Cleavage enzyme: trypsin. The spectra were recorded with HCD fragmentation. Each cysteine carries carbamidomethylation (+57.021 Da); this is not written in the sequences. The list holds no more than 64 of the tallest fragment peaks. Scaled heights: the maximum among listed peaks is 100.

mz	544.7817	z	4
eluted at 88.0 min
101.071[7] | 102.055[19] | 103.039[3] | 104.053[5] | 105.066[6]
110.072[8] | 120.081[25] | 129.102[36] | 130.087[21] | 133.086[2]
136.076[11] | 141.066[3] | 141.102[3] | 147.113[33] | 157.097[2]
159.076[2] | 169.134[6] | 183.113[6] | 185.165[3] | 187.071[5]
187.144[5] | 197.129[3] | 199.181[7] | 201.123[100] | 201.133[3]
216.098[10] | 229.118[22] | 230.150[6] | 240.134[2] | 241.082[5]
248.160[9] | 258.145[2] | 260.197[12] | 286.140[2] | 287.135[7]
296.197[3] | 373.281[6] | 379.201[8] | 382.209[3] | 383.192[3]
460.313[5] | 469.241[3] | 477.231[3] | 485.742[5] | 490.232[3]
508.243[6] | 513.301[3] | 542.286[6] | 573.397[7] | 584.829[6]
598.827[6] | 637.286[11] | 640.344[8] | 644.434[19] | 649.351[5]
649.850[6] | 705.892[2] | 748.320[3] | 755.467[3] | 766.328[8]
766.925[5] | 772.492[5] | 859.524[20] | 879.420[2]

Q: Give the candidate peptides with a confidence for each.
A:
* KEECPAVRLITLEEEMTK | 99%

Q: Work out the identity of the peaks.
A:
y1 147.113
y2 248.160
y3 379.201
y4 508.243
y5 637.286
y6 766.328
y7 879.420
y13^2 766.925
b2 258.145
b8^2 485.742
b9^2 542.286
b10^2 598.827
b11^2 649.351
b12^2 705.892
y1-H2O 129.102
y1-NH3 130.087
y4-H2O 490.232
y6-H2O 748.320
b2-H2O 240.134
b8-NH3^2 477.231
b11-H2O^2 640.344
a2 230.150
immonium E 102.055
immonium M 104.053
b11^2 isotope 649.850
Further peaks fit a co-eluting peptide: DLSQALSLIK [z=2] - b2 229.118, y2 260.197, y3 373.281, y4 460.313, y5 573.397, y6 644.434, y7 772.492, y8 859.524